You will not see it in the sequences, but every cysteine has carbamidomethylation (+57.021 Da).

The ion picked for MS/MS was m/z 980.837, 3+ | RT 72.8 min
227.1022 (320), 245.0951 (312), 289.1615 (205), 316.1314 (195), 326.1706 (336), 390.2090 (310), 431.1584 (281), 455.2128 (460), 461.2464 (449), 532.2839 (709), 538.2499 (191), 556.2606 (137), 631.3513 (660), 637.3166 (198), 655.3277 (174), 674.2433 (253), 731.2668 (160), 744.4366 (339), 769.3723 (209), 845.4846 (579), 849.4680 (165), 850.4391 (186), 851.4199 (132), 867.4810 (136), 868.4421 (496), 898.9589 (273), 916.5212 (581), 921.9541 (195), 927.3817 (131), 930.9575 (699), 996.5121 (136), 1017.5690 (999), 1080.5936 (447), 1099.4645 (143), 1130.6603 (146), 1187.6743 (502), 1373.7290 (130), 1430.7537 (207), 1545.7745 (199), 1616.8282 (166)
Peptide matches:
* VLPEVETVNVPM[Oxidation]ADGGEGLTATLVAATGGR [confident]
Formula: C125H210N34O45S
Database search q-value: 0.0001
Precursor neutral mass: 2939.489 Da
Order not shown by the fragments: V1-V8, N9-V10, P11-M12, G16-E17, G28-R30
Peak identities:
227.1022 320 int PE
245.0951 312 int PM[Oxidation]
289.1615 205 y3
316.1314 195 int PM[Oxidation]A
326.1706 336 int PEV
390.2090 310 y4
431.1584 281 int PM[Oxidation]AD
455.2128 460 int PEVE
461.2464 449 y5
532.2839 709 y6
538.2499 191 ?
556.2606 137 int PEVET
631.3513 660 y7
637.3166 198 ?
655.3277 174 int PEVETV
674.2433 253 ?
731.2668 160 ?
744.4366 339 y8
769.3723 209 ?
845.4846 579 y9
849.4680 165 b8-H2O
850.4391 186 ?
851.4199 132 ?
867.4810 136 b8
868.4421 496 ?
898.9589 273 y20-CH4SO++
916.5212 581 y10
921.9541 195 y20-H2O++
927.3817 131 ?
930.9575 699 y20++
996.5121 136 ?
1017.5690 999 y11
1080.5936 447 b10
1099.4645 143 ?
1130.6603 146 y12
1187.6743 502 y13
1373.7290 130 y15
1430.7537 207 y16
1545.7745 199 y17
1616.8282 166 y18

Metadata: Species sampled: Moorella thermoacetica ATCC 39073. The sample: strain: ATCC 39073; material: spores; treatment: sporulation at 55 °C; medium: meat liver agar; extract: total spore protein extract. Proteins were proteolysed with trypsin. For these measurements the instrument was Exactive Plus and fragmentation was done by HCD.